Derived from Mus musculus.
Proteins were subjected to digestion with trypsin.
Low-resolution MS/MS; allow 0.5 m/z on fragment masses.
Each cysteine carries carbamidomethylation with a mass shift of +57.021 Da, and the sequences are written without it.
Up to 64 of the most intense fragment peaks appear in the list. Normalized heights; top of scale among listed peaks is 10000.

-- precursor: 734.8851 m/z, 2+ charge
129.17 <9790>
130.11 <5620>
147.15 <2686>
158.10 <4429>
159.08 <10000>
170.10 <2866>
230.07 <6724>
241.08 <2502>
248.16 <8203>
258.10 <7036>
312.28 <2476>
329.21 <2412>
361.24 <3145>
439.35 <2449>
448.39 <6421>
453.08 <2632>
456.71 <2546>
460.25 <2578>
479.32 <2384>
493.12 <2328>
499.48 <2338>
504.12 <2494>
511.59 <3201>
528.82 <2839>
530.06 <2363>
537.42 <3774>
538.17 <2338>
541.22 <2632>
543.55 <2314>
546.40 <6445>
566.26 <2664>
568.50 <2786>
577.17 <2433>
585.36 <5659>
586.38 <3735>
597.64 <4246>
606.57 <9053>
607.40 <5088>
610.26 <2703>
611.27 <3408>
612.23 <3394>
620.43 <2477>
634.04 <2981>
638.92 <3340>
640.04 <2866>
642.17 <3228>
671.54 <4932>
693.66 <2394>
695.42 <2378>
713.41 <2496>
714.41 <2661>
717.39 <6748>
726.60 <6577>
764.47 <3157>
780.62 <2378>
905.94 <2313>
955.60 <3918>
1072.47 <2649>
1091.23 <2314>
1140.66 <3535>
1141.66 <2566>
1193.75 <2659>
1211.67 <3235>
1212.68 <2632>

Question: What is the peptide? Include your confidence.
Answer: WAAGQNKQHSITK (high)

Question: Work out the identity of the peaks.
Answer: {"147.15": "y1", "248.16": "y2", "361.24": "y3", "448.39": "y4", "585.36": "y5", "713.41": "y6", "955.60": "y8", "1140.66": "y10", "1211.67": "y11", "606.57": "y11++", "642.17": "y12++", "258.10": "b2", "329.21": "b3", "129.17": "y1-H2O", "695.42": "y6-H2O", "241.08": "b2-NH3", "610.26": "b6-H2O", "230.07": "a2", "611.27": "b6-NH3 or b11++", "1141.66": "y10 iso1", "1212.68": "y11 iso1"}

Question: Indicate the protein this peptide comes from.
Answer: Endothelial differentiation-related factor 1 (Edf1, Q9JMG1), residues 44 to 56.

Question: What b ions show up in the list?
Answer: b2 and b3.